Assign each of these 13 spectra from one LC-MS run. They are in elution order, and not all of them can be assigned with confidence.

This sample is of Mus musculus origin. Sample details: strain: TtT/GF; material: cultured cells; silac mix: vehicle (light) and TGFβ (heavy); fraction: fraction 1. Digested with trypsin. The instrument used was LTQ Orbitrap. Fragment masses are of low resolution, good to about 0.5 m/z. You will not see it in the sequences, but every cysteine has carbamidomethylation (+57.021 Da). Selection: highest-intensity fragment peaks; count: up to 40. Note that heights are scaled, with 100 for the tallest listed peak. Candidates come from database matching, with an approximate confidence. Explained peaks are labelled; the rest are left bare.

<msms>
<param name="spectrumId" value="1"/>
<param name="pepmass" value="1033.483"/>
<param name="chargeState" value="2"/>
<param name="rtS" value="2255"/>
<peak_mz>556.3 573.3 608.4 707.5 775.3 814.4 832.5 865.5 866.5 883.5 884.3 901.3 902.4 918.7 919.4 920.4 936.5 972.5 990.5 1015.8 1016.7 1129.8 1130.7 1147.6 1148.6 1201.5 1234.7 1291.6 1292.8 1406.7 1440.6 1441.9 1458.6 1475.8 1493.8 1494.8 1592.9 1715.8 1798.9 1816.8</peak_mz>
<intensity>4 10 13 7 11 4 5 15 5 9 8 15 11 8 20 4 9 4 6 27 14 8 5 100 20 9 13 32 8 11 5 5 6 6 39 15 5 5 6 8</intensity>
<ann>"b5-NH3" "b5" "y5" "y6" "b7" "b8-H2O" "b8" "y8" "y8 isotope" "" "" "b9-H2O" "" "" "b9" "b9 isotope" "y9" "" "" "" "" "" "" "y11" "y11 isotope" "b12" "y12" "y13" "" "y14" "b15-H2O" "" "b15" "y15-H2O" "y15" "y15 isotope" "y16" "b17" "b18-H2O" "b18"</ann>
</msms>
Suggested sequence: TEENVSDGSPNAGTVEQTPK[Label:13C(6)]
ID confidence: very strong
Lower-ranked matches: none
Explained intensity: 78%
Protein: Cyclin-dependent kinase inhibitor 1B (Cdkn1b, P46414)
Measured neutral mass: 2064.951 Da

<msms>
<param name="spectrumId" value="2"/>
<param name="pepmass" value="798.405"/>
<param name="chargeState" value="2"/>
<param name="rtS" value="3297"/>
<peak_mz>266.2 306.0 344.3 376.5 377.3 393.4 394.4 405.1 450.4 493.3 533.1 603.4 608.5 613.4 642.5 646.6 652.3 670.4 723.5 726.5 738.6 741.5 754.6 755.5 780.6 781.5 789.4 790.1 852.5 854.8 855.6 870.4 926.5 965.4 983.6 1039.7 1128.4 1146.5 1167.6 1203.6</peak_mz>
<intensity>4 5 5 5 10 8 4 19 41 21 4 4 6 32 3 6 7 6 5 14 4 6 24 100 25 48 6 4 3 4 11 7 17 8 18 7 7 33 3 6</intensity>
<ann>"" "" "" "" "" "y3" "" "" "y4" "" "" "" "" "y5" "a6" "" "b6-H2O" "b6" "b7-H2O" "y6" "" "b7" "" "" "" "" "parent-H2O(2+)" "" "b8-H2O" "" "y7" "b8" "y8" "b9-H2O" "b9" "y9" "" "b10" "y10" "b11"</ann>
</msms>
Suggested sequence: EVAEQLAEIYGPDR[Label:13C(6)]
ID confidence: very strong
Lower-ranked matches: none
Explained intensity: 44%
Protein: Dolichol-phosphate mannosyltransferase subunit 1 (Dpm1, O70152)
Measured neutral mass: 1594.795 Da

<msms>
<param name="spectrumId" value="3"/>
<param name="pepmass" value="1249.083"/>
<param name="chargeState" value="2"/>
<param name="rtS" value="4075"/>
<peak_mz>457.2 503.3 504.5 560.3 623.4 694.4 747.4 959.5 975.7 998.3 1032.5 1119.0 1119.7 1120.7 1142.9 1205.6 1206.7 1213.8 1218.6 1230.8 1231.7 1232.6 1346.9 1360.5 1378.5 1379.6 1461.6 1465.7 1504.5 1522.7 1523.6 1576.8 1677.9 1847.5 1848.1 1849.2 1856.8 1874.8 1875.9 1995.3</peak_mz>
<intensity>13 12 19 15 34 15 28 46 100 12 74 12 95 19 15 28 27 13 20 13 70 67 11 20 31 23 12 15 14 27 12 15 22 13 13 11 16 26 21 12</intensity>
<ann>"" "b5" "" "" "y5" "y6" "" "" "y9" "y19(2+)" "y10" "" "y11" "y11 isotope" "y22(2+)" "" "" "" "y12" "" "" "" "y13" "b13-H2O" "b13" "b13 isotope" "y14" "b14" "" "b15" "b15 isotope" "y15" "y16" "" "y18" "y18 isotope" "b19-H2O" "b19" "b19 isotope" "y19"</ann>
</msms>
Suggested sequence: NVMSAFGLTDDQVSGPPSAPTEDR[Label:13C(6)]
ID confidence: very strong
Lower-ranked matches: none
Explained intensity: 64%
Protein: TFG protein (Tfg, Q9Z1A1)
Measured neutral mass: 2496.151 Da

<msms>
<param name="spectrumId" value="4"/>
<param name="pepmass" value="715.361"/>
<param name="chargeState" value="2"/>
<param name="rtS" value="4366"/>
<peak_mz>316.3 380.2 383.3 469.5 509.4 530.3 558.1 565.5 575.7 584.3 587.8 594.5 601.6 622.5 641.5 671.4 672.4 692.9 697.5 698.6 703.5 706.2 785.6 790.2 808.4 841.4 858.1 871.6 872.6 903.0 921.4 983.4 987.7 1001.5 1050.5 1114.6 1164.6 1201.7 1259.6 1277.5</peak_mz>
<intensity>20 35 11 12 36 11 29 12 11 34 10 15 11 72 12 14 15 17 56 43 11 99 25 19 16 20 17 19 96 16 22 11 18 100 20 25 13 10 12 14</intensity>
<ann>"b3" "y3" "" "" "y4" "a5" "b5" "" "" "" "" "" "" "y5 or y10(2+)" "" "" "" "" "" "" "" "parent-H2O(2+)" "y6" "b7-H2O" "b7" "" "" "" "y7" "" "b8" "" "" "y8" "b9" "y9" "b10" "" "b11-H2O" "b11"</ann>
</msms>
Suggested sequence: ADEIESYLENLK[Label:13C(6)]
ID confidence: very strong
Lower-ranked matches: none
Explained intensity: 63%
Protein: Transmembrane protein 87A (Tmem87a, Q8BXN9)
Measured neutral mass: 1428.707 Da

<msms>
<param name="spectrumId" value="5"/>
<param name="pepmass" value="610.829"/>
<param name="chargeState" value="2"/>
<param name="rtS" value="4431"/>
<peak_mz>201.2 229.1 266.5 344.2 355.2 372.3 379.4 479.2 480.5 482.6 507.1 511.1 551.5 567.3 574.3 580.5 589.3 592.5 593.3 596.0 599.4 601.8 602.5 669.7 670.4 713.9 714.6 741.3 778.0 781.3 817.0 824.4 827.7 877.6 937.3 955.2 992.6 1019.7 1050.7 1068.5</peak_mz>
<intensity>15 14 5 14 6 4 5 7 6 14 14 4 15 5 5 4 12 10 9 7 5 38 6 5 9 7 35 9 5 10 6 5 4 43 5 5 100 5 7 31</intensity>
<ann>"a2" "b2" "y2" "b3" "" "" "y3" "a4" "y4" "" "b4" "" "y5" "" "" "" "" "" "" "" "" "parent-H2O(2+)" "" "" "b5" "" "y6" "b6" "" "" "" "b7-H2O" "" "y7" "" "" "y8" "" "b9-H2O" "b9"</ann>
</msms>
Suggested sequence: DLDYYATLLK[Label:13C(6)]
ID confidence: very strong
Lower-ranked matches: none
Explained intensity: 72%
Protein: AP-1 complex subunit beta-1 (Ap1b1, O35643)
Measured neutral mass: 1219.643 Da

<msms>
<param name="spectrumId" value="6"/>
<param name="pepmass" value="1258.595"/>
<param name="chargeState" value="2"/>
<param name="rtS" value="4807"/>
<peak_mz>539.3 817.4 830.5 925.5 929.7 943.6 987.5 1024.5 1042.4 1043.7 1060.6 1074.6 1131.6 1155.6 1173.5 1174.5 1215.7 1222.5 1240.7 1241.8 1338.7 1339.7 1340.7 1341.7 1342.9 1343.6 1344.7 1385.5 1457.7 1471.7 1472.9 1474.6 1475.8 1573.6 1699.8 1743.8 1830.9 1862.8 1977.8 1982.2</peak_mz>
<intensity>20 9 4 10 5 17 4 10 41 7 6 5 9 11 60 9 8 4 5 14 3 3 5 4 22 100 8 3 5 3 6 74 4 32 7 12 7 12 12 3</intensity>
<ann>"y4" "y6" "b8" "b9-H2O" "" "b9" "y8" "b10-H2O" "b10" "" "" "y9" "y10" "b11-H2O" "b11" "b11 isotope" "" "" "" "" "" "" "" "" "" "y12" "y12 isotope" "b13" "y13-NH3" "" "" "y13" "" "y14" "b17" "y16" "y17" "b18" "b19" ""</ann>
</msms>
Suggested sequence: VLECLASGIVMPDGSGIYDPCEK[Label:13C(6)]
ID confidence: very strong
Lower-ranked matches: none
Explained intensity: 82%
Protein: Interleukin enhancer-binding factor 3 (Ilf3, Q9Z1X4)
Measured neutral mass: 2515.175 Da

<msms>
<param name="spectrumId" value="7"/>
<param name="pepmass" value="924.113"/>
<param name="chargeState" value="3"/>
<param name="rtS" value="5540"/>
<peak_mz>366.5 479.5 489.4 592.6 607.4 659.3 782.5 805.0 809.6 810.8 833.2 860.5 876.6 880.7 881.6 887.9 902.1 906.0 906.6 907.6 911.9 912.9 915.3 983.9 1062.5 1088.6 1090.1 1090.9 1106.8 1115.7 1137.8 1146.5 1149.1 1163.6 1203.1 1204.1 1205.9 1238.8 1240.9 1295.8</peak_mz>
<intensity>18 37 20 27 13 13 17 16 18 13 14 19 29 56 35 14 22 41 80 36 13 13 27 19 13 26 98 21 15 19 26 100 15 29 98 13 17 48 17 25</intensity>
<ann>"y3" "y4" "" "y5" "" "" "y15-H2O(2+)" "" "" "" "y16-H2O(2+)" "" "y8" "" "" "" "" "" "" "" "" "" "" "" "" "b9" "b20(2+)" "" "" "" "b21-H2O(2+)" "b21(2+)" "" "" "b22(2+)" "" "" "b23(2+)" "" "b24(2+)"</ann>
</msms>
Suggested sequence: ELWLGDCDVTNSGCSSLANVLLANR[Label:13C(6)]
ID confidence: strong
Lower-ranked matches: none
Explained intensity: 47%
Protein: Ribonuclease inhibitor (Rnh1, Q91VI7)
Measured neutral mass: 2769.317 Da

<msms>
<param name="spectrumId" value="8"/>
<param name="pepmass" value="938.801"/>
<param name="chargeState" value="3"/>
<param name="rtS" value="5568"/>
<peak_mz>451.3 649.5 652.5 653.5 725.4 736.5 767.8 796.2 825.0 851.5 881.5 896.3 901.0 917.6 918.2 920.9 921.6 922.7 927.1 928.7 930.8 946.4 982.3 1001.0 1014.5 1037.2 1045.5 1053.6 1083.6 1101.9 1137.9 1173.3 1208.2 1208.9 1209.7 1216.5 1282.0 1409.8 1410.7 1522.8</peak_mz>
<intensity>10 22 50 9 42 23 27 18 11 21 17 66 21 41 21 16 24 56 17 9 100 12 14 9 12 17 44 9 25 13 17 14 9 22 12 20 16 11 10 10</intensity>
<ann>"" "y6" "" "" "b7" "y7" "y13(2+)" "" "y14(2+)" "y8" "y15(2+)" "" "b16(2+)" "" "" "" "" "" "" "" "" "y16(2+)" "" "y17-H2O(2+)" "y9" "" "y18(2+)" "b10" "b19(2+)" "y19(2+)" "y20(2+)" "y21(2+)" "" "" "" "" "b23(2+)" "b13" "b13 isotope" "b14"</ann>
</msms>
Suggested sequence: VEQIAAIAQELNELDYYDSPSVNAR[Label:13C(6)]
ID confidence: very strong
Lower-ranked matches: none
Explained intensity: 42%
Protein: Alpha-actinin-1 (Actn1, Q7TPR4)
Measured neutral mass: 2813.381 Da

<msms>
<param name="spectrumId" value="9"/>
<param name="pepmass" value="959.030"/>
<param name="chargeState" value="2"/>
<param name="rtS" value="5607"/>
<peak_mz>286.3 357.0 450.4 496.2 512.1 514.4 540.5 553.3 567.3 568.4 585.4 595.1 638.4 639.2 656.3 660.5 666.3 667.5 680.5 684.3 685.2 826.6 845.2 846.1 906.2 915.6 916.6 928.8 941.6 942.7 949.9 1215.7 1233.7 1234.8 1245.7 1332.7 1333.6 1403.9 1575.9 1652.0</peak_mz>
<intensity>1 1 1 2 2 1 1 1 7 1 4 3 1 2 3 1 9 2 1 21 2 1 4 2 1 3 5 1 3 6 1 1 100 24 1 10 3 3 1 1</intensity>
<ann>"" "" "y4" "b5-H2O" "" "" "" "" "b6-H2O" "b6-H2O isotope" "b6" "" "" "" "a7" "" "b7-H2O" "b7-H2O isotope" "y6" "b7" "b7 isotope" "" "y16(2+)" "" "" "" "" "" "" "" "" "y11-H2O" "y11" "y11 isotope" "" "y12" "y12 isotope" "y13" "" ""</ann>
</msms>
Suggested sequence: EVLGDAVPDDILTEAILK[Label:13C(6)]
ID confidence: very strong
Lower-ranked matches: none
Explained intensity: 83%
Protein: HBS1-like protein (Hbs1l, Q69ZS7)
Measured neutral mass: 1916.045 Da

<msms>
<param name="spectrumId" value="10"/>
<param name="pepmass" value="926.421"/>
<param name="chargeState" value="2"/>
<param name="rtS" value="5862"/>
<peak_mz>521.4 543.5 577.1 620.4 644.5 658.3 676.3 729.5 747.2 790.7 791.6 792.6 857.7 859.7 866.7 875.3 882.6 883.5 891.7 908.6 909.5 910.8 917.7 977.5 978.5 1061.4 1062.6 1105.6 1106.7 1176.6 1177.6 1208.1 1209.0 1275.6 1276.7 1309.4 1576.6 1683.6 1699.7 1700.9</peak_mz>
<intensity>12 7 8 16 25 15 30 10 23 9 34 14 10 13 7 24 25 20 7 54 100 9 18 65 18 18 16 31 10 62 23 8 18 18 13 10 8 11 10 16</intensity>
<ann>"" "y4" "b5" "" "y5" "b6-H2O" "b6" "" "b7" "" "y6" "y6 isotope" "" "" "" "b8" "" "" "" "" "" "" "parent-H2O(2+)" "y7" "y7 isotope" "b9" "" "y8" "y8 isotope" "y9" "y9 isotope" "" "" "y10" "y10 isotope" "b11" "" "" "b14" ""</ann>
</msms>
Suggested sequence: DCGDEVAQWFTNYLK[Label:13C(6)]
ID confidence: very strong
Lower-ranked matches: none
Explained intensity: 57%
Protein: Mitochondrial amidoxime reducing component 2 (Mtarc2, Q922Q1)
Measured neutral mass: 1850.827 Da

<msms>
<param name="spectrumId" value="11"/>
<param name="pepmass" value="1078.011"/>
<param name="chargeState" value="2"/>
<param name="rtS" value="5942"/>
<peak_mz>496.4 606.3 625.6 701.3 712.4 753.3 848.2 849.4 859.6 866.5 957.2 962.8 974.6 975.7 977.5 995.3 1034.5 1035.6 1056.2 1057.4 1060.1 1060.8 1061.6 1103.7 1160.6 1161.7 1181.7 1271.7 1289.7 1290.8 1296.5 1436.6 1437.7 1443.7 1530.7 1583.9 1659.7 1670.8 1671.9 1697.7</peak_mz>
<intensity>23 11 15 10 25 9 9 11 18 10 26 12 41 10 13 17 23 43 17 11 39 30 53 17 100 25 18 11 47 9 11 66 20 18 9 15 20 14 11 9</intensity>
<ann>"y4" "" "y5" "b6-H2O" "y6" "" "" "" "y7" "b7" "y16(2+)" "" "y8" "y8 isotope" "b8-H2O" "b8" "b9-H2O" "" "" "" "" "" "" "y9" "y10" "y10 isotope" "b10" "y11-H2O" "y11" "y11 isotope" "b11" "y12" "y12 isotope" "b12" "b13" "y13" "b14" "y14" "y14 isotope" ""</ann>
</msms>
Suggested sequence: IEIESFFEGEDFSETLTR[Label:13C(6)]
ID confidence: very strong
Lower-ranked matches: none
Explained intensity: 71%
Protein: Endoplasmic reticulum chaperone BiP (Hspa5, P20029)
Measured neutral mass: 2154.007 Da

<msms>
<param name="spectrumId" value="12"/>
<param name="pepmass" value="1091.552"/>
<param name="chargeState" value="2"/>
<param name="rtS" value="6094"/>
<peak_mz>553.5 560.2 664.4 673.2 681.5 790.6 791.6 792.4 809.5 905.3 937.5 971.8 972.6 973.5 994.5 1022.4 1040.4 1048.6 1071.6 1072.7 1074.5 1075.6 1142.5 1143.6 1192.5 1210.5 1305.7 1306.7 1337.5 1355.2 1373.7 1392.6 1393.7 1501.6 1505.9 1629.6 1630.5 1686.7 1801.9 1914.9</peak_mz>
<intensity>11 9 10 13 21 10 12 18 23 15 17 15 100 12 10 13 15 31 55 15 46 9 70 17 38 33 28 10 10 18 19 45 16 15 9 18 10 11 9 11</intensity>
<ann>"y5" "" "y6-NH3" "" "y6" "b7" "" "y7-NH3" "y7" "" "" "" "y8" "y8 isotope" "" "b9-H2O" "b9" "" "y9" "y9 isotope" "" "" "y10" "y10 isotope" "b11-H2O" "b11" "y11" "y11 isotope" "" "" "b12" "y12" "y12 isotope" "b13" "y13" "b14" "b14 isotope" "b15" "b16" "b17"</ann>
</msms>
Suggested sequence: VSVLDYLSYAVYQQGDLDK[Label:13C(6)]
ID confidence: very strong
Lower-ranked matches: none
Explained intensity: 76%
Protein: Prolyl 4-hydroxylase subunit alpha-1 (P4ha1, Q60715)
Measured neutral mass: 2181.089 Da

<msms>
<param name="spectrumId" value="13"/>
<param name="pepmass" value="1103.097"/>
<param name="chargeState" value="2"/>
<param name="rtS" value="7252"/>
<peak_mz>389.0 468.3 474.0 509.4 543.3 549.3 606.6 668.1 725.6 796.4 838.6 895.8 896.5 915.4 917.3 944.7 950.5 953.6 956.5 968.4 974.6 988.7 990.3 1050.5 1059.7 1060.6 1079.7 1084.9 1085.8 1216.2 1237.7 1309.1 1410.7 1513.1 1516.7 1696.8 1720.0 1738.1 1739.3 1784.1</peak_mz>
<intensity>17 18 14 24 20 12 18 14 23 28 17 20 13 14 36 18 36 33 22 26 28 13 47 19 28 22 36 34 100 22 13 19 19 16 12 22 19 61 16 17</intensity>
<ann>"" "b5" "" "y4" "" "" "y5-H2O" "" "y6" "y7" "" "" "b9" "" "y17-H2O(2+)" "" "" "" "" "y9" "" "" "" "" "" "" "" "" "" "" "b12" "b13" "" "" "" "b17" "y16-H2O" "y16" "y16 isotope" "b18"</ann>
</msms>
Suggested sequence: DPAALPALFDLLATATDSQIR[Label:13C(6)]
ID confidence: moderate
Lower-ranked matches: none
Measured neutral mass: 2204.179 Da